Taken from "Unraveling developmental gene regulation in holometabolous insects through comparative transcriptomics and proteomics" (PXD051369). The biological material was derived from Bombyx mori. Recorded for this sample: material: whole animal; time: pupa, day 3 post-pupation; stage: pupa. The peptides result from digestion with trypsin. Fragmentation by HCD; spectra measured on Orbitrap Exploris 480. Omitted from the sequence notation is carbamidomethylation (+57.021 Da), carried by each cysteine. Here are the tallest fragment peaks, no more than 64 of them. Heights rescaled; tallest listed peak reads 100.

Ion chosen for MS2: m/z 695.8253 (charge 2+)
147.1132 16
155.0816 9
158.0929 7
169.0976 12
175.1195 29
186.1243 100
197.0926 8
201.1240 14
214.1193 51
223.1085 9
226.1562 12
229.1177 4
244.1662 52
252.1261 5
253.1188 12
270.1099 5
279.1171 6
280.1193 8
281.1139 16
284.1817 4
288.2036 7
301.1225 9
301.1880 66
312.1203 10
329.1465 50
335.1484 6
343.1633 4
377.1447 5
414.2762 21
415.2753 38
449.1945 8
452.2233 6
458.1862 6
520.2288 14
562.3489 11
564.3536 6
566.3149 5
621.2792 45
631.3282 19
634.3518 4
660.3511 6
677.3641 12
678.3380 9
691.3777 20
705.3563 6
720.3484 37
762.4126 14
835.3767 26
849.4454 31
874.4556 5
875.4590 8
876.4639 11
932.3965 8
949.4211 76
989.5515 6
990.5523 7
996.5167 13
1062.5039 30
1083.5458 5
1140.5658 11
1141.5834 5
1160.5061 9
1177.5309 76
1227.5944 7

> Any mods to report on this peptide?
Negative.

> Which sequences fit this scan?
#1 NVDINDVTANCR: 99%

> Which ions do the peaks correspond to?
158.09 y1-NH3 | 175.12 y1 | 186.12 a2 | 197.09 b2-NH3 | 201.12 VT internal | 214.12 b2 | 229.12 DI internal | 312.12 b3-NH3 | 329.15 b3 | 335.15 y2 | 343.16 DIN internal | 449.19 y3 | 458.19 DIND internal | 520.23 y4 | 621.28 y5 | 720.35 y6 | 835.38 y7 | 932.40 y8-NH3 | 949.42 y8 | 1062.50 y9 | 1160.51 y10-NH3 | 1177.53 y10